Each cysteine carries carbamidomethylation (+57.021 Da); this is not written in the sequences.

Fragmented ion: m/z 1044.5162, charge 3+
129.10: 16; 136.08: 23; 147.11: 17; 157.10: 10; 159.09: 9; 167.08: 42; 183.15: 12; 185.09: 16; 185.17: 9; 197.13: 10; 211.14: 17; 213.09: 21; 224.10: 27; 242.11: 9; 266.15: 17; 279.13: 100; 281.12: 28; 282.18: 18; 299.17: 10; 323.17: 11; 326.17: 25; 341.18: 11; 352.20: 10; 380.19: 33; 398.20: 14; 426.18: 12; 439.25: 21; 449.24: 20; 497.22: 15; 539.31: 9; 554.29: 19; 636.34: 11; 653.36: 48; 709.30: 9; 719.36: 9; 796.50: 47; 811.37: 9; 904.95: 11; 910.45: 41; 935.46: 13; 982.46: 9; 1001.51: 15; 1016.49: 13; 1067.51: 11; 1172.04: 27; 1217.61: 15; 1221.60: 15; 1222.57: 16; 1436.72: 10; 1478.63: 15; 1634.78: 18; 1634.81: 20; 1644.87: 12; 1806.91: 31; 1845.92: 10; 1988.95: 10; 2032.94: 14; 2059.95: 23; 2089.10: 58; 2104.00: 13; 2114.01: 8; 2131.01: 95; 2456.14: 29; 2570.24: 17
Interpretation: VPITQNPCPPLKECPPCAAPDLLGGPSVF
Estimated probability: 0.90
Close rivals: none in contention
Modifications: only the fixed ones
Explained intensity: 39%
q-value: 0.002
Neutral mass: 3130.527 Da
Cleavage: one end was not made by the enzyme
Order not shown by the fragments: V1-P2, I3-Q5, P7-C8, P9-L11, K12-C14, P15-C17, P20-D21, L23-G25, P26-F29
Fragment assignments:
2131.01,b19
653.36,b6
910.45,b8
2456.14,b22
1172.04,b21^2+
224.10,int. GPS-18
326.17,int. PDL
2059.95,b18
439.25,int. PDLL
449.24,y4
1634.81,b14
554.29,int. PITQN
497.22,int. PPCAA
1217.61,b11
426.18,int. PPCA
341.18,int. GPSV
636.34,b6-17
197.13,b2
1988.95,b17
539.31,b5
242.11,int. GPS
2114.01,b19-17

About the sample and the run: The biological material was derived from Mus musculus. Digestion protease: trypsin. Charge deconvolution was applied to those fragments whose charge was readable.